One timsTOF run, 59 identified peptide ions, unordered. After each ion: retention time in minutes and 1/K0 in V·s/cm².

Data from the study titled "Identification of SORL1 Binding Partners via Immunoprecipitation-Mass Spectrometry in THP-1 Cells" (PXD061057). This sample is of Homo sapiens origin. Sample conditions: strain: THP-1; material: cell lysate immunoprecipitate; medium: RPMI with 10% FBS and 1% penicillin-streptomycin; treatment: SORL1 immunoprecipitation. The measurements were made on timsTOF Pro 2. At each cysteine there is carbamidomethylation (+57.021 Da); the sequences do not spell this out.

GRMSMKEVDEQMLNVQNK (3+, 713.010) RT 18.8 min; 1/K0 = 0.886
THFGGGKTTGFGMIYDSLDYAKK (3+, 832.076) RT 25.7 min; 1/K0 = 1.077
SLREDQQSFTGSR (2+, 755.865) RT 9.7 min; 1/K0 = 1.000
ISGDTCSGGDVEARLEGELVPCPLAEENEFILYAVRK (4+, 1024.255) RT 40.4 min; 1/K0 = 1.061
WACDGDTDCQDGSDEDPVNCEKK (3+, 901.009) RT 12.2 min; 1/K0 = 0.935
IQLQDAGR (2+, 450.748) RT 10.3 min; 1/K0 = 0.789
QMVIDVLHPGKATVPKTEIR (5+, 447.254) RT 23.1 min; 1/K0 = 0.821
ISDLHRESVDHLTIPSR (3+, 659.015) RT 16.3 min; 1/K0 = 0.912
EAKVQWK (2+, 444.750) RT 7.5 min; 1/K0 = 0.795
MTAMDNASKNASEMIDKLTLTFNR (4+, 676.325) RT 36.4 min; 1/K0 = 0.893
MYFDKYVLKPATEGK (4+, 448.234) RT 21.5 min; 1/K0 = 0.814
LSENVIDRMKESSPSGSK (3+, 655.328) RT 15.2 min; 1/K0 = 0.879
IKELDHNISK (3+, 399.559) RT 7.6 min; 1/K0 = 0.724
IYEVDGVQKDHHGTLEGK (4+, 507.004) RT 11.1 min; 1/K0 = 0.808
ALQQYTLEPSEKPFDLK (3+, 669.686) RT 25.8 min; 1/K0 = 0.932
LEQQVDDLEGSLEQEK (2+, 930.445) RT 22.1 min; 1/K0 = 1.103
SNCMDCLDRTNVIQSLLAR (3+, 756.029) RT 33.2 min; 1/K0 = 0.901
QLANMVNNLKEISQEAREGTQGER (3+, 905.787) RT 27.2 min; 1/K0 = 1.111
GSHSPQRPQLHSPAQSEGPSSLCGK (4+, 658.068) RT 11.7 min; 1/K0 = 0.888
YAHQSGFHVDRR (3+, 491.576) RT 6.7 min; 1/K0 = 0.774
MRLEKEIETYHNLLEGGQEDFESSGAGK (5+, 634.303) RT 28.0 min; 1/K0 = 0.930
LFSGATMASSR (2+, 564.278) RT 14.8 min; 1/K0 = 0.864
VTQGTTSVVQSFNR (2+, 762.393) RT 16.3 min; 1/K0 = 1.007
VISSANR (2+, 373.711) RT 2.3 min; 1/K0 = 0.727
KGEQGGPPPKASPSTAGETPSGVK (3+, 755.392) RT 8.5 min; 1/K0 = 0.893
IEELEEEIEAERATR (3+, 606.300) RT 20.9 min; 1/K0 = 0.885
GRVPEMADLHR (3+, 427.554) RT 12.4 min; 1/K0 = 0.749
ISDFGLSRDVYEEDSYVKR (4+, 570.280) RT 23.7 min; 1/K0 = 0.844
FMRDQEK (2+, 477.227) RT 4.8 min; 1/K0 = 0.821
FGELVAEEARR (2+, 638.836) RT 15.4 min; 1/K0 = 0.958
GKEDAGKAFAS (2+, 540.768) RT 6.5 min; 1/K0 = 0.837
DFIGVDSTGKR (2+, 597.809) RT 13.6 min; 1/K0 = 0.904
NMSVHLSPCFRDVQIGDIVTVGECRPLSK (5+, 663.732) RT 32.0 min; 1/K0 = 0.948
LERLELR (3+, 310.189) RT 13.5 min; 1/K0 = 0.682
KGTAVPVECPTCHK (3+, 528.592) RT 8.3 min; 1/K0 = 0.830
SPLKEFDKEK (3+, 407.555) RT 9.0 min; 1/K0 = 0.718
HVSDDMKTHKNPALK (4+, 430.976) RT 6.3 min; 1/K0 = 0.762
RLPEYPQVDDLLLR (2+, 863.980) RT 31.3 min; 1/K0 = 1.091
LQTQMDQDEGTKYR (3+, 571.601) RT 10.2 min; 1/K0 = 0.824
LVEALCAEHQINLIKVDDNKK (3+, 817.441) RT 23.2 min; 1/K0 = 1.042
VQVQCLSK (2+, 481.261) RT 10.0 min; 1/K0 = 0.816
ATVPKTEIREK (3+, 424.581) RT 7.1 min; 1/K0 = 0.740
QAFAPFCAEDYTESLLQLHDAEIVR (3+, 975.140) RT 39.4 min; 1/K0 = 1.117
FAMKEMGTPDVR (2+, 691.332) RT 16.9 min; 1/K0 = 0.966
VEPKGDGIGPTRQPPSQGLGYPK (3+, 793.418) RT 14.8 min; 1/K0 = 0.919
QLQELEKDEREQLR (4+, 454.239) RT 13.3 min; 1/K0 = 0.778
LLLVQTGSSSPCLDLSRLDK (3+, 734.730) RT 31.3 min; 1/K0 = 0.913
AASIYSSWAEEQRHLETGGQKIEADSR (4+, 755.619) RT 23.3 min; 1/K0 = 0.960
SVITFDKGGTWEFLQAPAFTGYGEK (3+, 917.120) RT 38.1 min; 1/K0 = 0.970
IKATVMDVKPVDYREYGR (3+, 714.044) RT 18.5 min; 1/K0 = 0.909
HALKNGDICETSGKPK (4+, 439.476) RT 6.2 min; 1/K0 = 0.768
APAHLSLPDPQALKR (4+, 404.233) RT 20.2 min; 1/K0 = 0.770
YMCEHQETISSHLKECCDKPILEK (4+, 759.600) RT 15.7 min; 1/K0 = 0.950
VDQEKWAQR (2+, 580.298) RT 7.7 min; 1/K0 = 0.900
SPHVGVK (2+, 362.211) RT 5.1 min; 1/K0 = 0.715
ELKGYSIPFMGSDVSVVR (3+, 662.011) RT 31.5 min; 1/K0 = 0.861
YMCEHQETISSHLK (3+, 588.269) RT 11.2 min; 1/K0 = 0.851
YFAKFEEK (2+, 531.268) RT 12.2 min; 1/K0 = 0.887
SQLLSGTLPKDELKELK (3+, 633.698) RT 23.8 min; 1/K0 = 0.912